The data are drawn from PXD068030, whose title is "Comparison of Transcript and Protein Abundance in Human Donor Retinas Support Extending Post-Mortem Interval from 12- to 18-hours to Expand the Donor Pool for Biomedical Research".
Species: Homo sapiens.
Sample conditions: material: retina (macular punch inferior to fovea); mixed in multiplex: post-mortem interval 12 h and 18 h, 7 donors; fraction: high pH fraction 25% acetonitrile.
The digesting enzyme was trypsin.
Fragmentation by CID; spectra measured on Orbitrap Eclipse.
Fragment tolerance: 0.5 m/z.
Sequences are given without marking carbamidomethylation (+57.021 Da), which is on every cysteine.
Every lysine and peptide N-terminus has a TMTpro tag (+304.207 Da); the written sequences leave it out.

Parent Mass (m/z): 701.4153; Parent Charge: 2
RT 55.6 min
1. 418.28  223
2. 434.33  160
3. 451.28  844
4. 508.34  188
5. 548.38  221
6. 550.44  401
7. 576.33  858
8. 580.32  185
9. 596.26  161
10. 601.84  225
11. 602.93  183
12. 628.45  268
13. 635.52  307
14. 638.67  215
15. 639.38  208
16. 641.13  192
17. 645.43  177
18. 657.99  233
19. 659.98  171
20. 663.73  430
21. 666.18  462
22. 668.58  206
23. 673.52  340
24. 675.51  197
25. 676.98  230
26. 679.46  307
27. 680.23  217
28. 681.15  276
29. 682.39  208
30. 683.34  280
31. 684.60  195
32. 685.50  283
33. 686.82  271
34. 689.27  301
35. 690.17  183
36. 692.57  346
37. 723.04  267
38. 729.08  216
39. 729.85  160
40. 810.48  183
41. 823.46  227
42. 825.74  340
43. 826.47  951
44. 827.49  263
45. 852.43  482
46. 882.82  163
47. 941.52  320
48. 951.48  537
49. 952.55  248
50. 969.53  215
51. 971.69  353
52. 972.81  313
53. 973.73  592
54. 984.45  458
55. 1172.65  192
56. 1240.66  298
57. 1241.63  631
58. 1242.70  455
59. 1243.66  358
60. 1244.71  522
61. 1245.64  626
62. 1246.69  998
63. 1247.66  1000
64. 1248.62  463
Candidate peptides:
* GVDFEVK - high
Modifications: only the fixed ones
Calculated mass: 1400.8161 Da
Error: -0.0 ppm
Intensity explained: 27%
Bond coverage: 5 of 6
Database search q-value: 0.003
Protein: S-arrestin (SAG, P10523)
Organism: Homo sapiens
Measured neutral mass: 1400.816 Da
Specificity: one end was not made by the enzyme
Residues whose order the peaks leave open: G1-V2
Fragment annotation: y1-NH3 at 434.33 | y1 at 451.28 | a3 at 548.38 | y2 at 550.44 | b3 at 576.33 | y3 at 679.46 | p-H2O++ at 692.57 | y4 at 826.47 | y4 iso1 at 827.49 | b5 at 852.43 | y5 at 941.52 | b6 at 951.48 | b6 iso1 at 952.55